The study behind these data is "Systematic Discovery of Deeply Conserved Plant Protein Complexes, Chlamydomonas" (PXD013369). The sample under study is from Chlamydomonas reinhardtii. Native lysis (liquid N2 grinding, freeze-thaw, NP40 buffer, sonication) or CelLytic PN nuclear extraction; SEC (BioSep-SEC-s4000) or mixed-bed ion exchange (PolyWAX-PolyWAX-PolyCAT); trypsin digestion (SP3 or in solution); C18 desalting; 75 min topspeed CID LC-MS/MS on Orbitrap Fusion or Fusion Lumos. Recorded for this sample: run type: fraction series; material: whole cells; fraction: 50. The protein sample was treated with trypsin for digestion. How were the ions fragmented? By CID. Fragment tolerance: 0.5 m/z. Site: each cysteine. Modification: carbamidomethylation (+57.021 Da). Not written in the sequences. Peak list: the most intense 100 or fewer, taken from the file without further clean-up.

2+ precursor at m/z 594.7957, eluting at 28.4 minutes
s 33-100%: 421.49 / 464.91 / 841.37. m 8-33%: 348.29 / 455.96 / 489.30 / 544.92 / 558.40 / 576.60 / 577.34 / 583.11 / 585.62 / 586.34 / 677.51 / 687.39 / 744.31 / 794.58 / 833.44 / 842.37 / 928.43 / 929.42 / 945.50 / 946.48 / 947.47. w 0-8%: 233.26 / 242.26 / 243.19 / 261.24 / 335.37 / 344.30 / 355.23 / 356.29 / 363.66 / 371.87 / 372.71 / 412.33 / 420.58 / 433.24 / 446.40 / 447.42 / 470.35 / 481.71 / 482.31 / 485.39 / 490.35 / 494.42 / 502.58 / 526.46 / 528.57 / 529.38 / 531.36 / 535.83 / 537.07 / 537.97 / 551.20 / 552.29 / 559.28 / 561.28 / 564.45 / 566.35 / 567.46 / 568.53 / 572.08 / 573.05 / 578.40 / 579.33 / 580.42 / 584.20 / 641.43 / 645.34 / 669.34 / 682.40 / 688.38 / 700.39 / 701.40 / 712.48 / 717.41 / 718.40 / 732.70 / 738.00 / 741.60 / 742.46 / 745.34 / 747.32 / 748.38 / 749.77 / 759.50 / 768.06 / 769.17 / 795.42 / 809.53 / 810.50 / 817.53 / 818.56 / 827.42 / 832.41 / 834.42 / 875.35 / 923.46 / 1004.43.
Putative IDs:
  FLSPGPTPGCR (99%)
Calculated monoisotopic mass: 1187.5757 Da; Precursor error: +0.9 ppm; Intensity explained: 50%; Bonds covered: 5 of 10; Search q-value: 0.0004; Source protein: Uncharacterized protein (CHLRE_03g203569v5, A0A2K3DZN6); Taxon: Chlamydomonas reinhardtii; Order not shown by the fragments: F1-L2, P6-T7, P8-R11
What each peak is:
  489.30 y4
  687.39 y6
  744.31 y7
  841.37 y8
  421.49 y8++
  928.43 y9
  464.91 y9++
  261.24 b2
  348.29 b3
  700.39 b7
  669.34 y6-H2O
  455.96 y9-H2O++
  682.40 b7-H2O
  233.26 a2
  585.62 precursor-H2O++
  490.35 y4 isotope
  688.38 y6 isotope
  701.40 b7 isotope
  745.34 y7 isotope
  842.37 y8 isotope
  929.42 y9 isotope